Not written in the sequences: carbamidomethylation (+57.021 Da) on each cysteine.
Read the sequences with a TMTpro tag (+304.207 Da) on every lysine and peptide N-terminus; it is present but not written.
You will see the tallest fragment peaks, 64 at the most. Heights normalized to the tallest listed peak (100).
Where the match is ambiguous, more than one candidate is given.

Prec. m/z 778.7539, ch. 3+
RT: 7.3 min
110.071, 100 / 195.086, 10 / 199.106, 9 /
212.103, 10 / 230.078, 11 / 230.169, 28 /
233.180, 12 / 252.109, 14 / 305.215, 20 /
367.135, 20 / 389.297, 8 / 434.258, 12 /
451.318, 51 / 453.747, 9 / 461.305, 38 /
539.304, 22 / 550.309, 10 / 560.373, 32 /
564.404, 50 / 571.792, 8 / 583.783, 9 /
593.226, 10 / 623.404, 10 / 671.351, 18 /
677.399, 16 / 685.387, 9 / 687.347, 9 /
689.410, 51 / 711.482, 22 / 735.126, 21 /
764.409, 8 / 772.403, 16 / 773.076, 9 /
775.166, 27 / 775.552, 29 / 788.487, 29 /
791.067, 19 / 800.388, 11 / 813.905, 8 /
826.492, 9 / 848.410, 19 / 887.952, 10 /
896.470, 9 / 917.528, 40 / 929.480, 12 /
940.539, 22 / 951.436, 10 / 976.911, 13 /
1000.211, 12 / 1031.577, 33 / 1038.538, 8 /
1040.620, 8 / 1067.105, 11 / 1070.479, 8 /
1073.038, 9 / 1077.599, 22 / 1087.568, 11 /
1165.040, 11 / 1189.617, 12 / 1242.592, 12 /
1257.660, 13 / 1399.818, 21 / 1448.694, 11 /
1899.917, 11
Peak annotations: 451.318 y1; 564.404 y2; 711.482 y3; 826.492 y4; 940.539 y5; 1077.599 y6; 539.304 y6 2+; 887.952 y12 2+; 461.305 b2; 560.373 b3; 689.410 b4; 788.487 b5; 917.528 b6; 1031.577 b7; 1257.660 b9; 1189.617 y7-NH3; 773.076 parent-NH3 3+; 212.103 internal NP; 230.078 internal ND; 252.109 internal HN; 367.135 internal HND; 110.071 imm. H; 305.215 whole tag
Putative peptide: GVVEVENPEHNDFLK
Confidence in the match: confident
Molecular formula: C92[13C]14H166N22[15N]4O32
Precursor mass error: -4.9 ppm
Cleavages seen: 12 of 14
Protein: Septin-2 (SEPTIN2, Q15019)
Protein's organism: Homo sapiens
Neutral mass: 2333.240 Da

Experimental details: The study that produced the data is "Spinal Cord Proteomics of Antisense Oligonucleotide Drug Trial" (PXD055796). Sampled organism(s): Homo sapiens. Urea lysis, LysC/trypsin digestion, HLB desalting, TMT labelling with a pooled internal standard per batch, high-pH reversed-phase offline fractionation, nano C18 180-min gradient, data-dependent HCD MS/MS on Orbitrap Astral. The protein sample was treated with trypsin for digestion. Setup: Orbitrap Astral, HCD.